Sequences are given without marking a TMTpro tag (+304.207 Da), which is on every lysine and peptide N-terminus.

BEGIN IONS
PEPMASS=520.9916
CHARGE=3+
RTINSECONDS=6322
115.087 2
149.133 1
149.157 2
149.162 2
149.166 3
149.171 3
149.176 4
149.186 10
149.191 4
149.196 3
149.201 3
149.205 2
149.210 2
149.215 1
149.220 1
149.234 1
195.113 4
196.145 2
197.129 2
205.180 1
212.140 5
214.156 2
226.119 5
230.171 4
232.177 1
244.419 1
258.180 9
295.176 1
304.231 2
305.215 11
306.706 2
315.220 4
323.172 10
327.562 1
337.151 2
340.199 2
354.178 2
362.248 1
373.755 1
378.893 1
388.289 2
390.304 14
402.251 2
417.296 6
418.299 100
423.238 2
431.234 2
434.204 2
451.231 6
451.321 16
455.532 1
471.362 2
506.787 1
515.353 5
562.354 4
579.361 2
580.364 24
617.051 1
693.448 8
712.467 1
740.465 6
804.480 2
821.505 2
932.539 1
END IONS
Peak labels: 195.113 int(PP); 226.119 int(PQ); 305.215 cleaved tag; 323.172 int(PPQ); 354.178 int(PQQ); 390.304 a1; 402.251 y4-H2O^2; 418.299 b1; 451.231 int(PPQQ); 451.321 y1; 515.353 b2; 562.354 y2-H2O; 580.364 y2; 693.448 y3; 712.467 a4; 740.465 b4; 804.480 y4-NH3; 821.505 y4; 932.539 y5-NH3
Sequence: LPPQQIEK
Confidence in the match: 99%
PTMs: only the fixed ones | Monoisotopic mass: 1559.9532 Da | Mass error: -0.2 ppm | Bond coverage: 6 of 7 | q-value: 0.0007 | Measured neutral mass: 1559.953 Da

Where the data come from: Sampled organism(s): Mus musculus. The proteins had been digested by trypsin. The experiment used Orbitrap Fusion as its mass spectrometer.